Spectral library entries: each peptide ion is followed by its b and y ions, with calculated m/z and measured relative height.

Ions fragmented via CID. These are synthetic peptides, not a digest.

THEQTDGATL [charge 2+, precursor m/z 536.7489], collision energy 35
233.150 41 = y2+
239.114 2 = b2+
304.187 2 = y3+
361.208 3 = y4+
420.678 4 = b8++
471.202 100 = b9++
476.235 6 = y5+
496.215 7 = b4+
577.283 6 = y6+
597.263 6 = b5+
712.290 11 = b6+
769.311 3 = b7+
834.384 2 = y8+
840.348 76 = b8+
941.396 27 = b9+

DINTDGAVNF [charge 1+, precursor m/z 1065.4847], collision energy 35
343.161 4 = b3+
379.198 1 = y3+
444.209 5 = b4+
450.235 2 = y4+
507.256 5 = y5+
559.236 4 = b5+
616.257 4 = b6+
622.283 20 = y6+
687.294 23 = b7+
723.331 30 = y7+
786.363 85 = b8+
837.374 52 = y8+
900.406 100 = b9+
950.458 2 = y9+

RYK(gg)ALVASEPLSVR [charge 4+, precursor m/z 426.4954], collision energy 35
175.119 2 = y1+
181.113 2 = y3++
274.187 7 = y2+
281.658 2 = b3++
286.182 69 = y5++
317.177 4 = b4++
320.172 2 = b2+
335.194 2 = b8+++
361.219 76 = y3+
373.719 15 = b5++
378.208 8 = b9+++
394.219 2 = y7++
410.559 10 = b10+++
448.254 18 = b11+++
458.772 14 = b7++
461.937 1 = y12+++
474.303 10 = y4+
477.265 4 = b12+++
479.272 7 = y9++
502.288 9 = b8++
510.288 1 = b13+++
516.291 8 = y13+++
535.814 3 = y10++
562.310 2 = b3+
566.809 52 = b9++
571.356 20 = y5+
615.336 100 = b10++
633.347 2 = b4+
671.878 6 = b11++
746.431 2 = b5+
787.431 1 = y7+
858.468 1 = y8+

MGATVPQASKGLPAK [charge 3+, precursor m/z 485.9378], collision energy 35
189.069 4 = b2+
260.106 5 = b3+
315.203 1 = y3+
361.154 2 = b4+
460.222 2 = b5+
498.795 26 = y10++
548.330 13 = y11++
598.854 16 = y12++
634.372 16 = y13++
662.883 100 = y14++
996.584 2 = y10+

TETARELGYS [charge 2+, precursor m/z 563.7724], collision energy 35
231.098 16 = b2+
269.113 9 = y2+
326.135 7 = y3+
332.145 3 = b3+
403.182 1 = b4+
429.719 2 = b8++
439.219 6 = y4+
448.727 4 = y8++
511.251 100 = b9++
688.326 9 = b6+
724.362 4 = y6+
795.400 6 = y7+
801.410 44 = b7+
858.432 24 = b8+
896.447 38 = y8+
1021.495 7 = b9+

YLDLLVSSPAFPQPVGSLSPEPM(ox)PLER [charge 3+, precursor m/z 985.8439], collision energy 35
379.697 4 = y6++
392.182 2 = b3+
492.745 13 = y8++
505.266 3 = b4+
514.298 8 = y4+
536.261 9 = y9++
618.350 5 = b5+
636.319 1 = y11++
661.334 5 = y5+
664.829 2 = y12++
717.418 23 = b6+
758.387 22 = y6+
762.890 19 = y14++
804.450 8 = b7+
826.919 2 = y15++
875.446 93 = y16++
887.429 6 = y7+
891.482 30 = b8+
948.980 26 = y17++
1033.025 100 = y19++
1059.572 9 = b10+
1071.514 53 = y9+
1076.541 23 = y20++
1120.057 48 = y21++
1169.591 16 = y22++
1184.598 5 = y10+
1206.641 34 = b11+
1226.133 4 = y23++
1271.630 2 = y11+
1282.675 2 = y24++
1303.693 1 = b12+
1328.651 6 = y12+
1340.189 1 = y25++
1431.752 10 = b13+
1524.773 2 = y14+
1627.873 5 = b15+
1885.011 3 = b18+
1972.043 3 = b19+